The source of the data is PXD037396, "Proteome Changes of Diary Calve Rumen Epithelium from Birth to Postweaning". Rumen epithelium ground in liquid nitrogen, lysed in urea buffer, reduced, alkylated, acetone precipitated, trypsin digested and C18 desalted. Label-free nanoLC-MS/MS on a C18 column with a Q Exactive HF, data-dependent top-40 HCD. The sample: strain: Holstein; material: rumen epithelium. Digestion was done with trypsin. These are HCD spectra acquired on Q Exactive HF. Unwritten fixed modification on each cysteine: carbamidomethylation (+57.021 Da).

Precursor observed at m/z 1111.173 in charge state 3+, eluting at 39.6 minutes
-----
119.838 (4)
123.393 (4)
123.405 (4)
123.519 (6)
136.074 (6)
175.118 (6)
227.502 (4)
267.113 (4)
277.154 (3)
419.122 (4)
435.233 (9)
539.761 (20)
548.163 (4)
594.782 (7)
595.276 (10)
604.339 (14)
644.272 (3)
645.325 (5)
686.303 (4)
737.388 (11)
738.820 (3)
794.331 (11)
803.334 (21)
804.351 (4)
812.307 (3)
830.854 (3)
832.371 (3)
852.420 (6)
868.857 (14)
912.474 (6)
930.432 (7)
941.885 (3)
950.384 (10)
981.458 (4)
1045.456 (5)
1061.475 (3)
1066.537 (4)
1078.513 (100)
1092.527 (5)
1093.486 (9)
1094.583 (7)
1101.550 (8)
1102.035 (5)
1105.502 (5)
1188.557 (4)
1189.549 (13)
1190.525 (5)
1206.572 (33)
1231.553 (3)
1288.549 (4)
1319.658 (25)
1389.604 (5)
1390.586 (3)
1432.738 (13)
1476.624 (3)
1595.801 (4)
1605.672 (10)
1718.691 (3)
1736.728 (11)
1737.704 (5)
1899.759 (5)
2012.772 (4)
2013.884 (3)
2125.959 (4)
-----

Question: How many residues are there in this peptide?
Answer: It has 28 residues.

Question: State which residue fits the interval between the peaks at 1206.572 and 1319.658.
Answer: The step is 113.086; leucine or isoleucine (L/I) has residue mass 113.084 and matches it.

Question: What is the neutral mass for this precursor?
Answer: Subtract 1.00728 from the m/z and multiply the result by 3: 3330.497 Da.

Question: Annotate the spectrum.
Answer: 175.118: y1 +R; 435.233: y3 +PY; 737.388: y6 +SSK; 852.420: y7 +D; 981.458: y8 +E; 1078.513: y9 +P; 539.761: y9++; 1206.572: y10 +Q; 1319.658: y11 +I; 1432.738: y12 +L; 1595.801: y13 +Y; 419.122: b3 +ECE; 548.163: b4 +E; 930.432: b7 +IIR; 1045.456: b8 +N(+0.98); 1288.549: b11 +GGE; 1389.604: b12 +T; 1476.624: b13 +S; 738.820: b13++; 1605.672: b14 +E; 803.334: b14++; 1736.728: b15 +M; 868.857: b15++; 1899.759: b16 +Y; 950.384: b16++; 2125.959: b18 +LI; 1061.475: y9-NH3; 1188.557: y10-H2O; 1189.549: y10-NH3; 594.782: y10-H2O++; 595.276: y10-NH3++; 686.303: b12-H2O++; 794.331: b14-H2O++; 1718.691: b15-H2O; 941.885: b16-NH3++; 1231.553: b21-H2O++; 1105.502: precursor-NH3+++; 277.154: int YL; 136.074: immonium Y

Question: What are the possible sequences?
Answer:
1. ECEEIIRN(+0.98)GGETSEMYLIQPEDSSKPYR (confidence 0.98)

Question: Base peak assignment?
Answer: At m/z 1078.513: y9, corresponding to the last 9 residues (PEDSSKPYR), charge 1+.

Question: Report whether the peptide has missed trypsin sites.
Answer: Missed cleavage count: 1; located after R7.